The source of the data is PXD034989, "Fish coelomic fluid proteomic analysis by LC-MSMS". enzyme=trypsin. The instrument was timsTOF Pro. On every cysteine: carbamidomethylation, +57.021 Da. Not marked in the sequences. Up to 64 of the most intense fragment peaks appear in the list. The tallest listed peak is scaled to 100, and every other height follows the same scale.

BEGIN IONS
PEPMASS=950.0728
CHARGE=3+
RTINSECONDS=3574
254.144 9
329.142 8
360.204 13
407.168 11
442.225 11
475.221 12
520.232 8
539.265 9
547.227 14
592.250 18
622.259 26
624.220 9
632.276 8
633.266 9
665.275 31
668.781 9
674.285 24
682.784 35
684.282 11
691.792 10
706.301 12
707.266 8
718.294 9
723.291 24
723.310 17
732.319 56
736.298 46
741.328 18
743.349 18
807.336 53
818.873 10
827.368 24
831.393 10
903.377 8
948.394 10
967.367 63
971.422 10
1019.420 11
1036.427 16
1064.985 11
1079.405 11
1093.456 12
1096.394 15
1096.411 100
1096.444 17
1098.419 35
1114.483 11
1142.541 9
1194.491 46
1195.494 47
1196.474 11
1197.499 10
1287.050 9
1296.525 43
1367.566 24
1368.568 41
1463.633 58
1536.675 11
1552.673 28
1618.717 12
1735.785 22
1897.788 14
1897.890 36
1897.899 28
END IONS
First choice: VCFANMGQQGTSTVATVECANM[Oxidation]DGAGR, 0.99
PTMs: oxidation on M22
Calculated monoisotopic mass: 2847.2044 Da
Backbone bonds with an ion: 15 of 26
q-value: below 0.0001
Protein: Very low-density lipoprotein receptor-like (lrp13, A0A8C9ZWA4)
Neutral mass: 2847.197 Da
Order taken from the database: V1-F3, A4-N5, G7-Q9, S12-V14, D23-R27
Ion assignments:
407.17  b3
475.22  y5
592.25  b5
622.26  y6
684.28  y13²⁺
718.29  y7-H2O
723.29  b6
736.30  y7
807.34  y8
967.37  y9
1036.43  b9
1093.46  b10
1096.41  y10
1194.49  b11
1195.49  y11
1296.53  y12
1367.57  y13
1463.63  b14-H2O
1552.67  b15
1735.79  b17-NH3